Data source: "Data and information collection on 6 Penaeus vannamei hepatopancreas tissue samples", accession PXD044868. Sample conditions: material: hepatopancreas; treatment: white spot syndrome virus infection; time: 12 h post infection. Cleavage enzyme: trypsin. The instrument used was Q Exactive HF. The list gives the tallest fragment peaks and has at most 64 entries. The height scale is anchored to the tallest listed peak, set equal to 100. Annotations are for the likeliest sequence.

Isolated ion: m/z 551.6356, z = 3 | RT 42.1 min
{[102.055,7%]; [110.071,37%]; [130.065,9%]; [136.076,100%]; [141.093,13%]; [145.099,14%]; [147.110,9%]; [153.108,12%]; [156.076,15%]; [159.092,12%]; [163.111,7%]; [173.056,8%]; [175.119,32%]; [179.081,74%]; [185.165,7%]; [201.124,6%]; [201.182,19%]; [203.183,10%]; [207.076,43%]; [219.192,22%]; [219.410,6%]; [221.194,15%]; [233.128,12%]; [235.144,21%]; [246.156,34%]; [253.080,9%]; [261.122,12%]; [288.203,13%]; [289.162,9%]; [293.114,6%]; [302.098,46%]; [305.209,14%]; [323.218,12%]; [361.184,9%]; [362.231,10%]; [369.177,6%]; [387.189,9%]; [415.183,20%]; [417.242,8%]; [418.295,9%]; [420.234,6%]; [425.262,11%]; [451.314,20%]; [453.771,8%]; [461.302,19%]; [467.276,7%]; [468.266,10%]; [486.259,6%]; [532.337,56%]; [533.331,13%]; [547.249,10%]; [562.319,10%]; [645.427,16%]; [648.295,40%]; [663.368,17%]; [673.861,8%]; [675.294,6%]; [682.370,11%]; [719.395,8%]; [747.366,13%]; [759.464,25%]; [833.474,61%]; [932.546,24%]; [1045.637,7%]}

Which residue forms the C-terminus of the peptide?
R = arginine.

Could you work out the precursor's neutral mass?
It comes to 1651.885 Da, via (m/z − 1.00728) × 3.

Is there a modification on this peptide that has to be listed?
Yes, it bears an iTRAQ 8-plex tag on the N-terminus.

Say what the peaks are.
175.12,y1+ +R
246.16,y2+ +A
361.18,y3+ +D
547.25,y5+ +AD
648.30,y6+ +T
747.37,y7+ +V
362.23,b1+ +[+304.2054]-G
461.30,b2+ +V
532.34,b3+ +A
645.43,b4+ +I
759.46,b5+ +N
302.10,ADD internal
387.19,VTAD internal

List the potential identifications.
[+304.2054]-GVAINFVTADDAR, 99%

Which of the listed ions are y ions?
y1, y2, y3, y5, y6 and y7.

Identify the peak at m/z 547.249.
The peak at m/z 547.249 is y5+: the last 5 residues (ADDAR), charge 1+.

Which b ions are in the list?
b1, b2, b3, b4 and b5.

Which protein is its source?
Eukaryotic initiation factor 4A (U5YDS9), residues 392 to 404 (other genes whose proteins hold it: 2).